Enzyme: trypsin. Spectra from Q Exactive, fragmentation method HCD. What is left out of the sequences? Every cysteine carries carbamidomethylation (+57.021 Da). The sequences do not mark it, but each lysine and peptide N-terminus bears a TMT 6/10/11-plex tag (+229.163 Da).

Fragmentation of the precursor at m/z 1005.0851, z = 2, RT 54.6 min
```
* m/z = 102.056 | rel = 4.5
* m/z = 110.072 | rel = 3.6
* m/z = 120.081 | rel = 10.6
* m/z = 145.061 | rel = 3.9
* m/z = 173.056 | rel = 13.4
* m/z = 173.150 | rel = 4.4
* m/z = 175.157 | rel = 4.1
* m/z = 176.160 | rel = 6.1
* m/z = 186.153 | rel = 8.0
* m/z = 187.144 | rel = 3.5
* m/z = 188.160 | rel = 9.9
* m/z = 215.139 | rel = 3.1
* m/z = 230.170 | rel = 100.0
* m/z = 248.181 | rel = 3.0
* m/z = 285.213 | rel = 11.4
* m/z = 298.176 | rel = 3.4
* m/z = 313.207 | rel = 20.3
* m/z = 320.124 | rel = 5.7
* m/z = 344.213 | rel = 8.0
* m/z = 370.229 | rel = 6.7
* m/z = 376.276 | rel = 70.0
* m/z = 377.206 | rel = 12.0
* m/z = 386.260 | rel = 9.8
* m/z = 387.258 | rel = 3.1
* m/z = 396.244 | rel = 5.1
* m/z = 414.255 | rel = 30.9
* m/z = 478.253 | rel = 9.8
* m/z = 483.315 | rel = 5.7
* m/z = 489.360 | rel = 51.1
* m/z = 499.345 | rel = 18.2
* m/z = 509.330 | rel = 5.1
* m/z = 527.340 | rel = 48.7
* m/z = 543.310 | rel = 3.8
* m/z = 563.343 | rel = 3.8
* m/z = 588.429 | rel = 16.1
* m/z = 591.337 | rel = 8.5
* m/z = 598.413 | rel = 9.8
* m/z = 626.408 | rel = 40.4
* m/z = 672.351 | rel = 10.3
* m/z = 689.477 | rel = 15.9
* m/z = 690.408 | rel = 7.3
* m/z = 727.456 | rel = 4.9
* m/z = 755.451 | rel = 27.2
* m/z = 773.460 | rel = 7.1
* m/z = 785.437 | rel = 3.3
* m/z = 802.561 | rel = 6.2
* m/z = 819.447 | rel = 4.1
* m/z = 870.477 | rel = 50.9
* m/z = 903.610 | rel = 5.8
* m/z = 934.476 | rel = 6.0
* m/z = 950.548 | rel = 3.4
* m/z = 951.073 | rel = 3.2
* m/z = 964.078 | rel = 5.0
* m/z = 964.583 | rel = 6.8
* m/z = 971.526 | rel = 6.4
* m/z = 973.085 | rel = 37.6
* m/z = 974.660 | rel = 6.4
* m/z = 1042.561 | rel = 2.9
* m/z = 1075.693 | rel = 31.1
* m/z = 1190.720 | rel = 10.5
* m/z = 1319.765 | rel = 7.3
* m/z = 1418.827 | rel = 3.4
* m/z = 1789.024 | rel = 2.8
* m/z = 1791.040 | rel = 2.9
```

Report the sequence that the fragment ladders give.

The 2+ precursor at m/z 1005.0851 corresponds to a neutral mass of 2008.156 Da.

Starting from water plus a proton (19.018), the y series reads from the C-terminus:
y1 376.276: +357.258 = K(+229.16)
y2 489.360: +113.084 = L/I
y3 588.429: +99.069 = V
y4 689.477: +101.048 = T
y5 802.561: +113.084 = L/I
y6 903.610: +101.049 = T
y8 1075.693: +172.083 = possibly A + T
y9 1190.720: +115.027 = a mass that would fit D
y10 1319.765: +129.045 = E
y11 1418.827: +99.062 = V
Difference between MH+ and the last y ion: 590.34 = an unread stretch

b ladder, starting at 1.007 for a proton, read from the N-terminus:
b1 377.206: +376.199 = M(+15.99) with the terminal +229.16
b2 478.253: +101.047 = T
b3 591.337: +113.084 = L/I
b4 690.408: +99.071 = V
b5 819.447: +129.039 = E
b6 934.476: +115.029 = a mass that would fit D

Combined: M(ox)TLVE[gap 115.029][gap 172.083]TLTVLK. These steps give only the mass of each gap. L is written for L/I.

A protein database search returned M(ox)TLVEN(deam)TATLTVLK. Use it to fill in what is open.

N(deam) weighs 115.027, for the gap of 115.029.
TA weighs 172.085, for the gap of 172.083.
Total: 2008.153 Da calculated, 2008.156 Da from the precursor.

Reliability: almost certain
Fragment matches: 102.056 [Imm-E]; 230.170 [cleaved tag]; 376.276 [y1]; 377.206 [b1]; 414.255 [b2-CH4SO]; 478.253 [b2]; 489.360 [y2]; 527.340 [b3-CH4SO]; 563.343 [a3]; 588.429 [y3]; 591.337 [b3]; 626.408 [b4-CH4SO]; 689.477 [y4]; 690.408 [b4]; 755.451 [b5-CH4SO]; 802.561 [y5]; 819.447 [b5]; 870.477 [b6-CH4SO]; 903.610 [y6]; 934.476 [b6]; 971.526 [b7-CH4SO]; 973.085 [prec-CH4SO^2]; 1042.561 [b8-CH4SO]; 1075.693 [y8]; 1190.720 [y9]; 1319.765 [y10]; 1418.827 [y11]